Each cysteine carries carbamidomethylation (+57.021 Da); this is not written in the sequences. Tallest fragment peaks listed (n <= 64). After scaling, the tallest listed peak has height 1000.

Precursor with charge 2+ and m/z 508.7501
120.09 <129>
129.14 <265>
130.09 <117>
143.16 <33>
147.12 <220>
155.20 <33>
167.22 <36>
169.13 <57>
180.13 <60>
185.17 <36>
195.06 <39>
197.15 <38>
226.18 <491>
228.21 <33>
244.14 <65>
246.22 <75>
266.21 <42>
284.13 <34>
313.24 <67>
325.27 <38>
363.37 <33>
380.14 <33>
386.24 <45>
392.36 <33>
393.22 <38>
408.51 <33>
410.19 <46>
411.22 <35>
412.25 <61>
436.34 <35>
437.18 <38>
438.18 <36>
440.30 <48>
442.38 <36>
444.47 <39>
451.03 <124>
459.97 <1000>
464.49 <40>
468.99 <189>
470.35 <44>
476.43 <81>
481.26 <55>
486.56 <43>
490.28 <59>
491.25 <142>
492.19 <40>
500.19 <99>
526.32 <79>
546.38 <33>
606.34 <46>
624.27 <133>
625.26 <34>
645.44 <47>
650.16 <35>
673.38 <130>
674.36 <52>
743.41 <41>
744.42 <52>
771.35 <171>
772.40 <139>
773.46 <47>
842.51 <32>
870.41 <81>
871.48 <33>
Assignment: RSS[Phospho]VNFVK (0.75) or RS[Phospho]SVNFVK (0.25)
The fragments leave the site open.
Protein's organism: Homo sapiens
Measured neutral mass: 1015.486 Da
Peak annotations (top candidate): p-98^2+ 459.97, b2-18 226.18, a1 or y1-18 129.14, y1 147.12, b6 771.35, b5 624.27, b6-98 673.38, Imm-F 120.09, b7 870.41, b5-98 526.32, y2 246.22, b3-98 313.24, b2 244.14, b4-98 412.25, y4-17 490.28, b6-98 isotope 674.36, b5 isotope 625.26, b7 isotope 871.48, y2-18 228.21

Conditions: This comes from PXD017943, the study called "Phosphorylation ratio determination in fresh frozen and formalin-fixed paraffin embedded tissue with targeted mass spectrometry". Sample: Homo sapiens. Sample details: material: fresh frozen brain tissue; clinical group: normal brain. Acquisition was done on Orbitrap Fusion Lumos. Fragment m/z values are accurate only to about 0.5.